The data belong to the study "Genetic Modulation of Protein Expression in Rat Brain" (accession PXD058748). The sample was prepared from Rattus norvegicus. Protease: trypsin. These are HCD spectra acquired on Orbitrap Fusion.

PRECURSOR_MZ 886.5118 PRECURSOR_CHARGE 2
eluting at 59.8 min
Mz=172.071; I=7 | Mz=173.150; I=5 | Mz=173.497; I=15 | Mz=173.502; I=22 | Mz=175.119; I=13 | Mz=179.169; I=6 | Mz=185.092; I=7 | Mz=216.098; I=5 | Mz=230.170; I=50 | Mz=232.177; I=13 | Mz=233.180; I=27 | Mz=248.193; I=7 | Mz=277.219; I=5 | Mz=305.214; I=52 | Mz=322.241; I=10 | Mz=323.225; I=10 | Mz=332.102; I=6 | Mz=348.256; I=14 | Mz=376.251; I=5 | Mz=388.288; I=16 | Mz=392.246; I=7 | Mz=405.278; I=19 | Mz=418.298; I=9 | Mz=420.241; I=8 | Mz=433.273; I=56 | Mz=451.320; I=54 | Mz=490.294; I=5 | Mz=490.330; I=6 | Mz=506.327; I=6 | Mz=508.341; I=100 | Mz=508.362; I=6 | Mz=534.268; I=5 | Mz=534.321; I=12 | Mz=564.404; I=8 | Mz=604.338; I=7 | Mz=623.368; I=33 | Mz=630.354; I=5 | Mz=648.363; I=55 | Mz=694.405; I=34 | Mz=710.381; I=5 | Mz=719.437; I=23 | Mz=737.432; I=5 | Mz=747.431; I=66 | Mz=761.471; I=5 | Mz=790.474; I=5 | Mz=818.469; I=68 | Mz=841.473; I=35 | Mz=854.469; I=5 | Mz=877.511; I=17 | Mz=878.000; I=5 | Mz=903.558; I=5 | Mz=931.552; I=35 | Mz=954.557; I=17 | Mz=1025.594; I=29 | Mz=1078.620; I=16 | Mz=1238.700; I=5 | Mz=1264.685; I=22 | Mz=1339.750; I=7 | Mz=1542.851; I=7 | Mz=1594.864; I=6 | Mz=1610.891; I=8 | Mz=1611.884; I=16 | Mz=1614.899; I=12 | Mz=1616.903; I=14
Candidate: (+304.21)-QTNVALFADGK(+304.21)
Assignment confidence: firm
PTMs: a TMTpro tag on the N-terminus and a TMTpro tag on K11
Formula: C67[13C]14H132N16[15N]4O23
Calculated mass: 1771.0125 Da
Precursor error: -2.0 ppm
Species: Rattus norvegicus
Observed mass: 1771.009 Da
Residues the ladder does not order: none
Explained peaks: 216.098 is int TN; 305.214 is intact tag; 405.278 is a1; 433.273 is b1; 451.320 is y1; 490.330 is y2-18; 506.327 is a2; 508.341 is y2; 534.321 is b2; 623.368 is y3; 630.354 is b3-18; 648.363 is b3; 694.405 is y4; 719.437 is a4; 747.431 is b4; 790.474 is a5; 818.469 is b5; 841.473 is y5; 877.511 is parent-18^2; 878.000 is parent-17^2; 903.558 is a6; 931.552 is b6; 954.557 is y6; 1025.594 is y7; 1078.620 is b7; 1238.700 is y9; 1264.685 is b9; 1339.750 is y10